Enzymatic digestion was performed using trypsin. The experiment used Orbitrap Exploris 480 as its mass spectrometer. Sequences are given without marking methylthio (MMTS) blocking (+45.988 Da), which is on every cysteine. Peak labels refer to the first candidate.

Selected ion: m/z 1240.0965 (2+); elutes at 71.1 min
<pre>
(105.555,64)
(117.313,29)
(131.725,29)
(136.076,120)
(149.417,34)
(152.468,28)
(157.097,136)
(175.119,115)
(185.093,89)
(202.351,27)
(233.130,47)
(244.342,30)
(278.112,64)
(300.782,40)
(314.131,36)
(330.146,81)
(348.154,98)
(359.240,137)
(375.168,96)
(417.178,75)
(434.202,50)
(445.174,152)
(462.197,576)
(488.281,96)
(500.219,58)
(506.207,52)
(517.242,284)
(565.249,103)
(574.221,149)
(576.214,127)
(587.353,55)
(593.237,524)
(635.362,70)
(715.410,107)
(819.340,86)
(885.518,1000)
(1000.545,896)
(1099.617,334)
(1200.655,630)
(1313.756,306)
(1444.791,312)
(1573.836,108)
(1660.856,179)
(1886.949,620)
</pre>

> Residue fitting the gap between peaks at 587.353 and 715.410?
Here the gap is 128.057, a match for glutamine (Q) with its residue mass of 128.059.

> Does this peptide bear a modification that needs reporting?
Yep: deamidation on N14.

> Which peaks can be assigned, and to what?
885.518  y8
1000.545  y9
1200.655  y11
1886.949  y17
462.197  b4
593.237  b5
1099.617  y10
1444.791  y13
1313.756  y12
1660.856  y15
445.174  b4-NH3
574.221  internal PESEM
359.240  y3
157.097  a2
576.214  b5-NH3
136.076  imm. Y
175.119  y1
1573.836  y14
715.410  y6
348.154  b3
488.281  y4
375.168  internal PYN
185.093  b2
819.340  b7
330.146  b3-H2O
278.112  internal YN
587.353  y5
506.207  internal PYNM
434.202  a4

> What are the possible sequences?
{"SPYNMPESEMLTVN(+0.98)GIQVEAIR": "99%"}